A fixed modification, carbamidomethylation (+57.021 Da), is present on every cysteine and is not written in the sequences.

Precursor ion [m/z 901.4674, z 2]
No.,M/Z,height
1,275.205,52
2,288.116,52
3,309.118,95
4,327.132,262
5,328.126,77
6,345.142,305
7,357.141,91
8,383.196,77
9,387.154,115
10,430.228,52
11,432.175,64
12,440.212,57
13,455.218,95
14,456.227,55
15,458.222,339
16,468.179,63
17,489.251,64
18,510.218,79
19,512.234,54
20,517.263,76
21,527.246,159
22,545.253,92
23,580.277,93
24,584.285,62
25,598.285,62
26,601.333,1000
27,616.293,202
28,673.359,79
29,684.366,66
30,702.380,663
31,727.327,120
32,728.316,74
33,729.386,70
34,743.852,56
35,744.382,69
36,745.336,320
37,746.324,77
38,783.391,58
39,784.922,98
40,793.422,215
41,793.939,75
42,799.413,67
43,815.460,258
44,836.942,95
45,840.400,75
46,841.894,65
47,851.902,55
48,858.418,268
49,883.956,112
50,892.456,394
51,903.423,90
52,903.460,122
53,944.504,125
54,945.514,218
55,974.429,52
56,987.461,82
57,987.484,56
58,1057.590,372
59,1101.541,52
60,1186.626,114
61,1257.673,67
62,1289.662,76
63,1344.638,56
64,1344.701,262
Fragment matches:
  275.205 y2 +KK
  601.333 y5 +PND
  702.380 y6 +T
  815.460 y7 +L
  944.504 y8 +E
  1057.590 y9 +I
  1186.626 y10 +E
  1257.673 y11 +A
  1344.701 y12 +S
  729.386 y13^2+ +L
  793.422 y14^2+ +Q
  836.942 y15^2+ +S
  345.142 b3 +ESQ
  458.222 b4 +L
  545.253 b5 +S
  616.293 b6 +A
  745.336 b7 +E
  858.418 b8 +I
  987.461 b9 +E
  684.366 y6-H2O
  784.922 y14-NH3^2+
  327.132 b3-H2O
  440.212 b4-H2O
  527.246 b5-H2O
  598.285 b6-H2O
  727.327 b7-H2O
  728.316 b7-NH3
  840.400 b8-H2O
  430.228 a4
  517.263 a5
  892.456 precursor-H2O^2+
  288.116 int SAE
Top candidate: ESQLSAEIELTPNDKK (prob. 0.99)
Mods: none | Formula: C76H128N20O30 | Monoisotopic mass: 1800.9105 Da | Precursor error: +5.4 ppm | Explained intensity: 72% | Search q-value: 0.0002 | Observed mass: 1800.920 Da | Stretches of unproven order: P12-D14

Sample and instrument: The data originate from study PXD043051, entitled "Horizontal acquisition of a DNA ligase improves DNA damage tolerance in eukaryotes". Sample source (organism): Adineta vaga. Sample details: material: whole animal soluble protein extract. The digesting enzyme was trypsin. The experiment used timsTOF Pro as its mass spectrometer.